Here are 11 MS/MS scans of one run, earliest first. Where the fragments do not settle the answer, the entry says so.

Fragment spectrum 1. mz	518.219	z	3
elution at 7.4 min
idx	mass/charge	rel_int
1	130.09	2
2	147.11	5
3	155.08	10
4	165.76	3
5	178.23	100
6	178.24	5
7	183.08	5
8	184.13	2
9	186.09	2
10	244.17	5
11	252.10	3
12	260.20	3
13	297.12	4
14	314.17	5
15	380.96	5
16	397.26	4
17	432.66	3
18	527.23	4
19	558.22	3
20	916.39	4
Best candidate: EANANHC[+57.0215]EDDHLK (probable, 90%)
Mods: carbamidomethylation on C7 | Cleavages seen: 5 of 12 | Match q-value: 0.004
Assigned peaks: b(2)-H2O at 183.08, y(1) at 147.11, y(8)²⁺ at 527.23, y(3) at 397.26, y(7) at 916.39, b(3)-H2O at 297.12, y(2) at 260.20, y(1)-NH3 at 130.09

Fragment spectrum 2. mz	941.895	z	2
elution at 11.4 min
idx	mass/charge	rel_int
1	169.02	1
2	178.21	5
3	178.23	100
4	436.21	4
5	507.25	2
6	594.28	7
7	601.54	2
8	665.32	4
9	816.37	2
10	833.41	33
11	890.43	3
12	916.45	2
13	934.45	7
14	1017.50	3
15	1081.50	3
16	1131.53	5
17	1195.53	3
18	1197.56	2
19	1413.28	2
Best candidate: TDNGGDQNM[+15.9949]TPAASASSSR (probable, 90%)
Mods: oxidation on M9 | Cleavages seen: 8 of 18 | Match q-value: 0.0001
Assigned peaks: y(9) at 833.41, y(6) at 594.28, y(10) at 934.45, y(12)-CH4SO at 1131.53, y(7) at 665.32, y(4) at 436.21, y(12) at 1195.53, y(11) at 1081.50, y(11)-CH4SO at 1017.50, y(10)-H2O at 916.45, y(9)-NH3 at 816.37, y(5) at 507.25

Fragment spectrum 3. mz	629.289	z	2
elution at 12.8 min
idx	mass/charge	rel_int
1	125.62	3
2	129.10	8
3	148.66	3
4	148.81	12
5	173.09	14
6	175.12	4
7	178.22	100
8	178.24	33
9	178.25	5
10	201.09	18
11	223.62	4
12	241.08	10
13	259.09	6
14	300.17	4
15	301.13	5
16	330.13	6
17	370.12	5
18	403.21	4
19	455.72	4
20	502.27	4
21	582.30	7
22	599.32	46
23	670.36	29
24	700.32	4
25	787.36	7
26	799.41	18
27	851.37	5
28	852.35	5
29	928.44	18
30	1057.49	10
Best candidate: AEEEEAPVNNR (confident, 99%)
Mods: none | Cleavages seen: 8 of 10 | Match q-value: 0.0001
Assigned peaks: y(5) at 599.32, y(6) at 670.36, y(8) at 928.44, y(7) at 799.41, b(2) at 201.09, a(2) at 173.09, EE-H2O internal at 241.08, y(9) at 1057.49, y(5)-NH3 at 582.30, EE internal at 259.09, b(3) at 330.13, y(5)²⁺ at 300.17, y(3) at 403.21, y(4) at 502.27, y(1) at 175.12, y(8)-H2O²⁺ at 455.72

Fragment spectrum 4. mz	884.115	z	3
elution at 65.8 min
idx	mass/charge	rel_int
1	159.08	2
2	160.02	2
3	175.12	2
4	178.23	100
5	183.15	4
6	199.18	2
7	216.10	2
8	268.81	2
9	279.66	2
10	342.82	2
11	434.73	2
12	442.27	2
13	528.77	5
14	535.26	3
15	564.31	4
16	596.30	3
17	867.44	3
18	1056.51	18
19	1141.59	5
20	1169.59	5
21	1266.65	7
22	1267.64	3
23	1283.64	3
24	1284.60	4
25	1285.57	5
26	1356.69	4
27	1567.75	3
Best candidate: SASATNRPPSSINTPIPEETLNPEK (possible, 60%)
Assigned peaks: b(11) at 1056.51, y(11) at 1266.65, b(11)²⁺ at 528.77, b(12) at 1169.59, b(13) at 1283.64, b(2) at 159.08

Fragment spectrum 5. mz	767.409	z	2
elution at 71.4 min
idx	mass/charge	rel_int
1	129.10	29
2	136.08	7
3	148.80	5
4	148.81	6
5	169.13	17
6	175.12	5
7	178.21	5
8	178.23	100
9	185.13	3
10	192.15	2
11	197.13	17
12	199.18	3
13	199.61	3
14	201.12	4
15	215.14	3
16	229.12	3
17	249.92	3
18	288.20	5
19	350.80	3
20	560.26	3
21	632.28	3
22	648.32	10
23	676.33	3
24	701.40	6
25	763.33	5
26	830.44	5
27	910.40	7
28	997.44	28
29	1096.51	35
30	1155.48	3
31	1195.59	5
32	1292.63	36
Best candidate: LKPVVSFDC[+57.0215]AEIR (confident, 99%)
Mods: carbamidomethylation on C9 | Cleavages seen: 9 of 12 | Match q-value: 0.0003
Assigned peaks: y(11) at 1292.63, y(9) at 1096.51, y(8) at 997.44, y(5) at 648.32, y(7) at 910.40, y(10) at 1195.59, y(2) at 288.20, y(6) at 763.33, y(1) at 175.12

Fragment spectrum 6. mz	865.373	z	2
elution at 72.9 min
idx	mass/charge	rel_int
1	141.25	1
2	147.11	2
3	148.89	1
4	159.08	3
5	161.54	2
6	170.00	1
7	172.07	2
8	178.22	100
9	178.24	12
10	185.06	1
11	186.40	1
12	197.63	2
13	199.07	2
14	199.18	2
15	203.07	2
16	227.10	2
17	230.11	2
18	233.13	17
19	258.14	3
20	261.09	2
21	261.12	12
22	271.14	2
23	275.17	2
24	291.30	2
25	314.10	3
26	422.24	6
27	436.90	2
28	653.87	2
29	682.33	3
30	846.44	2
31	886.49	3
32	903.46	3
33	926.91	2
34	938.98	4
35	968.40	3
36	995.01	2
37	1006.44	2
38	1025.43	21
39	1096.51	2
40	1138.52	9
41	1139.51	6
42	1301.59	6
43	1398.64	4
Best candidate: DSEPYLGGNDMEFQK (confident, 99%)
Mods: none | Cleavages seen: 9 of 14 | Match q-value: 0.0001
Assigned peaks: y(9) at 1025.43, y(10) at 1138.52, y(3) at 422.24, y(11) at 1301.59, y(12) at 1398.64, b(3)-H2O at 314.10, y(5) at 682.33, y(2)-NH3 at 258.14, y(1) at 147.11, b(2) at 203.07, y(2) at 275.17, b(2)-H2O at 185.06

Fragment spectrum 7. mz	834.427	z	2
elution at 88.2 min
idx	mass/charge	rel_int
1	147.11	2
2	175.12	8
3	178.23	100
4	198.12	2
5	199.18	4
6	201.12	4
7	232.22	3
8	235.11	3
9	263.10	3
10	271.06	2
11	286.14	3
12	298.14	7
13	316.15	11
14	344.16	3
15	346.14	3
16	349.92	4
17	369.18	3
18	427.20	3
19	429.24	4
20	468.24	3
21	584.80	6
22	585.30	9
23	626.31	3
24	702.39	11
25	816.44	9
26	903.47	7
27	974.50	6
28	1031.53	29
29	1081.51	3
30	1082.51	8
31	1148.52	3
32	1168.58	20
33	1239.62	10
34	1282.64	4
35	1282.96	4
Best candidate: DSLLAHGASYLLHDR (confident, 99%)
Mods: none | Cleavages seen: 9 of 14 | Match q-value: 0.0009
Assigned peaks: y(9) at 1031.53, y(10) at 1168.58, b(3) at 316.15, y(11) at 1239.62, y(6) at 816.44, y(1) at 175.12, b(3)-H2O at 298.14, y(7) at 903.47, y(8) at 974.50, y(10)²⁺ at 584.80, b(4) at 429.24, y(3) at 427.20

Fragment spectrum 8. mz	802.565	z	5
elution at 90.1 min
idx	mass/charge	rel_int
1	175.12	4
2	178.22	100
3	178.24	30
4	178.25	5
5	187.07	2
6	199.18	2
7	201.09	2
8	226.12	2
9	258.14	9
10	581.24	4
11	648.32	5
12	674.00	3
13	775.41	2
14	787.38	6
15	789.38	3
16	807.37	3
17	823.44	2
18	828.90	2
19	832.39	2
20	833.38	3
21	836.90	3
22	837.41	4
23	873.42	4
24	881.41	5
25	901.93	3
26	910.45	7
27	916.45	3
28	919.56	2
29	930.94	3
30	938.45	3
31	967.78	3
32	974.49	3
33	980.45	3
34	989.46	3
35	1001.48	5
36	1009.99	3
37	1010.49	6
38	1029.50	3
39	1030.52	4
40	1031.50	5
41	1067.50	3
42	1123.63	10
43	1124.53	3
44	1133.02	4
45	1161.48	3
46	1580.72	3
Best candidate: SGILGENNNM[+15.9949]VTM[+15.9949]HDVMDAQFVYDNSRDESYLRR (likely, 70%) or SGILGENNNMVTM[+15.9949]HDVM[+15.9949]DAQFVYDNSRDESYLRR (unlikely, 10%) or SGILGENNNM[+15.9949]VTMHDVM[+15.9949]DAQFVYDNSRDESYLRR (unlikely, 10%)
Assigned peaks, taking the likeliest candidate: b(3) at 258.14, y(14)²⁺ at 910.45, y(16)²⁺ isotope at 1010.49, y(12)²⁺ at 787.38, y(16)-NH3²⁺ at 1001.48, y(10)²⁺ at 648.32, b(9)-H2O at 881.41, y(1) at 175.12, y(13)²⁺ isotope at 837.41, y(18)²⁺ at 1133.02, y(16)²⁺ at 1009.99, y(14)-NH3²⁺ at 901.93, y(17)²⁺ at 1067.50, y(13)²⁺ at 836.90, y(6) at 823.44

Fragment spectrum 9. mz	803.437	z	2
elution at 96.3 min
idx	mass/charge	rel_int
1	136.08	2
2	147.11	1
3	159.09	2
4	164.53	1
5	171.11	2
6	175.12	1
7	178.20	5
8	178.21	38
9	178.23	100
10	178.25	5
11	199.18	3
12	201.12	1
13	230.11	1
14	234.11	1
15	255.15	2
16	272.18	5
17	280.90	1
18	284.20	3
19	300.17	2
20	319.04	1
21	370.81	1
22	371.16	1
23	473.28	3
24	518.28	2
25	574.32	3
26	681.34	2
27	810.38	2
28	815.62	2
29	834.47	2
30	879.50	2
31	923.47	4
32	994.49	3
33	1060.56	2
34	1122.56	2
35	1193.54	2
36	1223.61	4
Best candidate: LGLVTQC[+57.0215]FLTGPATK (probable, 90%)
Mods: carbamidomethylation on C7 | Cleavages seen: 9 of 14 | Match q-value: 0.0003
Assigned peaks: y(11) at 1223.61, y(6) at 574.32, y(5) at 473.28, y(9) at 994.49, b(3) at 284.20, b(2) at 171.11, y(10) at 1122.56, y(8) at 834.47, y(1) at 147.11

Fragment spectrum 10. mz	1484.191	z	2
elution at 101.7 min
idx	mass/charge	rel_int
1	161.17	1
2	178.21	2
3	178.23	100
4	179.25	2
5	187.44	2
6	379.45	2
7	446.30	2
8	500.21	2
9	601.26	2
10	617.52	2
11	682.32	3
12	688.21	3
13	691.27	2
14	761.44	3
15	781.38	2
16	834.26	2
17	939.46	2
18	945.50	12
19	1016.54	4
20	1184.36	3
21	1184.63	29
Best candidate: NGDC[+57.0215]SNGM[+15.9949]IVSTTTESIPAAPSWETVVK (possible, 60%)
Assigned peaks: y(11) at 1184.63, y(8) at 945.50, y(9) at 1016.54, b(7)-NH3 at 688.21, PSWE internal at 500.21, PSWET internal at 601.26, b(8)-H2O at 834.26, y(4) at 446.30

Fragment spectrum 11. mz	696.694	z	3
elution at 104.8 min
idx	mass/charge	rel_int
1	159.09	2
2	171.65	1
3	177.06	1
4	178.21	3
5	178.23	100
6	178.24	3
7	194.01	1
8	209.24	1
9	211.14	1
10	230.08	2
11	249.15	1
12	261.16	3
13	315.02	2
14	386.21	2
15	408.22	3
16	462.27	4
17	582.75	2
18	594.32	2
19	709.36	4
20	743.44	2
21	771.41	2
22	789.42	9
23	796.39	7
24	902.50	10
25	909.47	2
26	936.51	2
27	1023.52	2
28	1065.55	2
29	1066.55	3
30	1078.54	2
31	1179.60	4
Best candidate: KGIYPTEIYNLSDSVFNK (confident, 99%)
Mods: none | Cleavages seen: 10 of 17 | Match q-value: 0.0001
Assigned peaks: b(8) at 902.50, b(7) at 789.42, y(7) at 796.39, y(6) at 709.36, b(10) at 1179.60, b(4) at 462.27, y(2) at 261.16, y(3) at 408.22, y(9) at 1023.52, y(5) at 594.32, b(7)-H2O²⁺ at 386.21, b(9) at 1065.55, y(8) at 909.47, b(7)-H2O at 771.41

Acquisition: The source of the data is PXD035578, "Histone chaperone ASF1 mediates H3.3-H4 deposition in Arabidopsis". Sample: Arabidopsis thaliana. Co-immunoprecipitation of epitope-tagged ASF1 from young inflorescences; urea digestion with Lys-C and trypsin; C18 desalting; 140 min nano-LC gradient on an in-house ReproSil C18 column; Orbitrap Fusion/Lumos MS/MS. Sample details: strain: Col-0; method: IP-MS, 140 min gradient, Orbitrap. Protease for the digest: trypsin. Peptides were fragmented with HCD.